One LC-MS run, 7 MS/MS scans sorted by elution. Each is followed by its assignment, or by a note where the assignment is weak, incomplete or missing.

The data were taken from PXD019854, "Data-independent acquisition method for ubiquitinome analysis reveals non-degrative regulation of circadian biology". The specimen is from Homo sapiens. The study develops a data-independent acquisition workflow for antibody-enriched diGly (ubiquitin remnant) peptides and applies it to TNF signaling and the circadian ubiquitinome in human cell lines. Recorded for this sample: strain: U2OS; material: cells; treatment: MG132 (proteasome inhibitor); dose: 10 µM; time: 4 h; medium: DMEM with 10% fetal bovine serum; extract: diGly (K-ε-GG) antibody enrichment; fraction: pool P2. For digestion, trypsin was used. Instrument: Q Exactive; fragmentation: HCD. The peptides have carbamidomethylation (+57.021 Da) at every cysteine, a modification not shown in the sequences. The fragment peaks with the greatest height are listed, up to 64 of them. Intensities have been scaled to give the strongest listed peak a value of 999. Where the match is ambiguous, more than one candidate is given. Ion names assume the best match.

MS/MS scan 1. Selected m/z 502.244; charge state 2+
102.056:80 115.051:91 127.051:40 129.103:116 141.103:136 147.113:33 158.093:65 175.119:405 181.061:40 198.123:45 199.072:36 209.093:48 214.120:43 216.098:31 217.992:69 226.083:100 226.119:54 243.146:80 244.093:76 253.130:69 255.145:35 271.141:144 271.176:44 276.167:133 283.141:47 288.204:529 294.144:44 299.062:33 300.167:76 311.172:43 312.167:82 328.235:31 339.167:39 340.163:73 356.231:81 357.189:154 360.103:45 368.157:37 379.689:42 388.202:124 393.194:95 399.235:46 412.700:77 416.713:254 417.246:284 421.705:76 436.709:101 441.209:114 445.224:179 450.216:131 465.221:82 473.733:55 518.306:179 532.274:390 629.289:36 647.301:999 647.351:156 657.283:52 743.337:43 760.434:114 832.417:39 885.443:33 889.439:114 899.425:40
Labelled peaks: 175.119: y1 +R, 288.204: y2 +L, 417.246: y3 +E, 532.274: y4 +D, 647.301: y5 +D, 889.439: y6 +K[GG], 445.224: y6^2+, 357.189: b2 +NK[GG], 158.093: y1-NH3, 271.176: y2-NH3, 399.235: y3-H2O, 629.289: y5-H2O, 436.709: y6-NH3^2+, 340.163: b2-NH3, 360.103: int DDE, 102.056: imm. E
Assignment: NK[GG]DDELR 98%

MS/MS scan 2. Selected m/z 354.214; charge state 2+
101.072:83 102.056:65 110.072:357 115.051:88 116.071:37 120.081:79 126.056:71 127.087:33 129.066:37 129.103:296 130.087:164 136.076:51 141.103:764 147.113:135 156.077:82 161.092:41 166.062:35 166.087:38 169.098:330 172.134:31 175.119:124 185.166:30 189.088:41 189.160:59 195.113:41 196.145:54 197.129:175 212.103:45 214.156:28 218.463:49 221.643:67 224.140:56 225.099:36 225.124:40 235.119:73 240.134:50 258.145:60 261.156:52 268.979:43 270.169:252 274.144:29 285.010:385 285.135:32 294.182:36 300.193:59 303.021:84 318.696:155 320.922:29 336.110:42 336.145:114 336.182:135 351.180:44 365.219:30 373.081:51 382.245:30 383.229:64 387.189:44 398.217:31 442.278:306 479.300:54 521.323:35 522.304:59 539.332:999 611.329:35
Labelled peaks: 175.119: y1 +R, 442.278: y4 +PVA, 221.643: y4^2+, 539.332: y5 +P, 270.169: y5^2+, 318.696: y6^2+ +P, 169.098: b2 +AP, 522.304: y5-NH3, 141.103: a2, 195.113: int PP, 197.129: int PV, 294.182: int PPV, 365.219: int PPVA
Assignment: APPPVAR 50% or something unlisted 50%

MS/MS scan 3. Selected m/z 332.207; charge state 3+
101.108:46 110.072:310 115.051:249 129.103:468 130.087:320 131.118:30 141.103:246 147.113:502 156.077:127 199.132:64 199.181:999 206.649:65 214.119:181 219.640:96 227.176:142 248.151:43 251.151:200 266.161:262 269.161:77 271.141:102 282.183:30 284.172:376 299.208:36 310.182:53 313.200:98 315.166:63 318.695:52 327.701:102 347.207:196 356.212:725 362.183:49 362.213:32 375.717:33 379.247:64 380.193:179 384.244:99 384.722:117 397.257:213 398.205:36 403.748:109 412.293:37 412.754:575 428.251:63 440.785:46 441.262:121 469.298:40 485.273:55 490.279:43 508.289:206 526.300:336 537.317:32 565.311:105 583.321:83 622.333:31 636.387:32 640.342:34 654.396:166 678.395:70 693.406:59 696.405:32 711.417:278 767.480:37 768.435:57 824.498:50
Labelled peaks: 147.113: y1 +K, 284.172: y2 +H, 397.257: y3 +L, 199.132: y3^2+, 526.300: y4 +E, 768.435: y5 +K[GG], 384.722: y5^2+, 441.262: y6^2+ +L, 227.176: b2 +LL, 129.103: y1-H2O, 130.087: y1-NH3, 266.161: y2-H2O, 379.247: y3-H2O, 508.289: y4-H2O, 375.717: y5-H2O^2+, 199.181: a2, 362.183: int ELH-H2O, 380.193: int ELH, 485.273: int LK[GG]E, 622.333: int K[GG]ELH, 101.108: imm. K, 110.072: imm. H
Assignment: LLK[GG]ELHK 98%

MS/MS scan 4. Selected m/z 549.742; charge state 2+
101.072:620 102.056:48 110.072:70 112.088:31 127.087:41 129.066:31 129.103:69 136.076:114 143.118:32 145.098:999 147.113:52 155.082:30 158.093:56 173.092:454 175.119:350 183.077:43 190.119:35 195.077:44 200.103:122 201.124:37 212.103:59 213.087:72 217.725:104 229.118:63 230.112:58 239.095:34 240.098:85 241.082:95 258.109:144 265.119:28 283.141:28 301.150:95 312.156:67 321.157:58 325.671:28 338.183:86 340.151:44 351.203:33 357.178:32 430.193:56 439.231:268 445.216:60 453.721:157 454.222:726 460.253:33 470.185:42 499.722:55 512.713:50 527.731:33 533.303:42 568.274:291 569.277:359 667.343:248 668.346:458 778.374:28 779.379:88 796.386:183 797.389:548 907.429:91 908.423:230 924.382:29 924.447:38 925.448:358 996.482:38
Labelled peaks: nothing assigned
Assignment: no peptide assigned
Part of the spectrum fits: TAQEVETYR (2+, m/z 548.77): 173.092: b2, 175.119: y1, 301.150: b3, 338.183: y2, 430.193: b4, 439.231: y3, 568.274: y4, 667.343: y5, 796.386: y6, 924.447: y7

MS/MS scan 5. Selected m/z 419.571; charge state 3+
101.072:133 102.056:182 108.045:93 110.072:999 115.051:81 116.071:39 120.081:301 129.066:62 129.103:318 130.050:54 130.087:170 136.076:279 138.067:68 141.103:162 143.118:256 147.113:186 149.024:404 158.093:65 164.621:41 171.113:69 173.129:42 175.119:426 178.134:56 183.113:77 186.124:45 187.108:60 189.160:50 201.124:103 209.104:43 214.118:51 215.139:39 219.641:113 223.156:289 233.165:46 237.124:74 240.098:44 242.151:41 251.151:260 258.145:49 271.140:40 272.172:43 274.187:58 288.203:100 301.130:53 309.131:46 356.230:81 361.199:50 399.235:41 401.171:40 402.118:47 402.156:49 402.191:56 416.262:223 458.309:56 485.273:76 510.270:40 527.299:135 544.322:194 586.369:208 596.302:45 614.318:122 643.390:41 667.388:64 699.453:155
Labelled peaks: 175.119: y1 +R, 288.203: y2 +L, 416.262: y3 +Q, 544.322: y4 +Q, 643.390: y5 +V, 356.230: b2 +K[GG]L, 485.273: b3 +E, 614.318: b4 +E, 158.093: y1-NH3, 399.235: y3-NH3, 527.299: y4-NH3, 596.302: b4-H2O, 101.072: imm. Q, 102.056: imm. E
Assignment: K[GG]LEEVQQLR 99%

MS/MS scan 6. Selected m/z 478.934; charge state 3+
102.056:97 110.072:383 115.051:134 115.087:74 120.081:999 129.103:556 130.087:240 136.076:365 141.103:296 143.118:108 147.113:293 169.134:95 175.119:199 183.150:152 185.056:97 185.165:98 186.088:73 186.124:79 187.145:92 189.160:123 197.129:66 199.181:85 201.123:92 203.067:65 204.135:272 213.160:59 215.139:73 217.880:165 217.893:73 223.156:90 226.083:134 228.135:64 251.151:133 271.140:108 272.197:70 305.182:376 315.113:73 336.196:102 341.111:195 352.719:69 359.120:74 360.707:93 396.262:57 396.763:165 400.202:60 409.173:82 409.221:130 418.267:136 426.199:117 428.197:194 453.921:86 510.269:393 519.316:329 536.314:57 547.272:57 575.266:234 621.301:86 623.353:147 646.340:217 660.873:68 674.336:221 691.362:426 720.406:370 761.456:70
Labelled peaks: nothing assigned
Assignment: no confident match

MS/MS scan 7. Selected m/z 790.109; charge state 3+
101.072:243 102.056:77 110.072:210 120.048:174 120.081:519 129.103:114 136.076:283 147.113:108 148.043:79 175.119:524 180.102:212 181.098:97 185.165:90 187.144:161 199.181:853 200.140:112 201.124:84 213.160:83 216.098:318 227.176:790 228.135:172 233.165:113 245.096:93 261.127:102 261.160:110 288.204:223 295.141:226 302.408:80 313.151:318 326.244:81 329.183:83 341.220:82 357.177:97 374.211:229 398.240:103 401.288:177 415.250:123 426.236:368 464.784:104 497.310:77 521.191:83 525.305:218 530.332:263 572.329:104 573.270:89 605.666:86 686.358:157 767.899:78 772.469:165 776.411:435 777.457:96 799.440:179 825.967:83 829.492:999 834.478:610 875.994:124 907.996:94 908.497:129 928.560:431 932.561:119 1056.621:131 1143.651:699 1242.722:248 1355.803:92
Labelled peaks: nothing assigned
Assignment: no confident match